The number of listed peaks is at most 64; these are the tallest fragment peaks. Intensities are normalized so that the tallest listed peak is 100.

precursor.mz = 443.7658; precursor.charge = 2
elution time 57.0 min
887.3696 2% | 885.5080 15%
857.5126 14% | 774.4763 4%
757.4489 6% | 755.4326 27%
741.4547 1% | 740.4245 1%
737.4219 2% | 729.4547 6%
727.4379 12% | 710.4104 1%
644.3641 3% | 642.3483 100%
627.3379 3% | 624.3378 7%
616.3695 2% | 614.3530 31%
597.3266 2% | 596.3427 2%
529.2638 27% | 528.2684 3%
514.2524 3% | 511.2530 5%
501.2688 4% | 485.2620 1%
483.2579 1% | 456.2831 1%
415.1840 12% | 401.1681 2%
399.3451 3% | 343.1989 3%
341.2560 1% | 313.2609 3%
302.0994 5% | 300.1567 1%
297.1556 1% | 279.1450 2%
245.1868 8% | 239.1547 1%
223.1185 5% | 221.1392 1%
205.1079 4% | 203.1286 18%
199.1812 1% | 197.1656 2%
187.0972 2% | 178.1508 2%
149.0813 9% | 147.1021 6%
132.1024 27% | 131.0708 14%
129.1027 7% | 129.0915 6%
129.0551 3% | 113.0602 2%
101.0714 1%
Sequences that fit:
  KVDGEIIL - 75%
Observed mass: 885.517 Da
Fragment ions: y1 (132.1024); y2 (245.1868); internal GEI (300.1567); internal DGE (302.0994); b3 (343.1989); internal VDGE (401.1681); internal DGEI (415.1840); a5 (501.2688); b5-18 (511.2530); b5 (529.2638); a6 (614.3530); b6-18 (624.3378); b6 (642.3483); a7 (727.4379); b7-18 (737.4219); y7-18 (740.4245); b7 (755.4326)

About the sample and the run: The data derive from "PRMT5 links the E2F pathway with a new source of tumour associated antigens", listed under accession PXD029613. Biological source: Homo sapiens. Sample conditions: strain: HCT116; material: colon cancer cells. Proteolytic digestion was not part of the sample preparation. Instrument of acquisition: Orbitrap Fusion Lumos.